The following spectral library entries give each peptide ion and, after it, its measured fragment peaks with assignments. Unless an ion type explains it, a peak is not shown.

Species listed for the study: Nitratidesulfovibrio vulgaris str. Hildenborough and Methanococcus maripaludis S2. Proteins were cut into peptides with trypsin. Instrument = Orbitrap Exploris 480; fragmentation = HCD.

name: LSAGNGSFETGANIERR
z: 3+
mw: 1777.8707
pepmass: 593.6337
peak_list:
  120.081: 50  # imm. F
  173.129: 208  # a2
  175.120: 292  # y1
  183.114: 124  # b2-H2O
  201.124: 154  # b2
  254.152: 50  # b3-H2O
  331.222: 59  # y2
  458.754: 66  # y8^2
  523.276: 53  # y9^2
  596.814: 141  # y10^2
  640.326: 112  # y11^2
  668.837: 321  # y12^2
  725.858: 215  # y13^2
  745.856: 147  # y14-NH3^2
  754.369: 617  # y14^2
  781.378: 82  # y15-NH3^2
  789.888: 1000  # y15^2
  824.405: 94  # y16-H2O^2
  824.897: 132  # y16-NH3^2
  833.405: 919  # y16^2
Probability correct: 0.99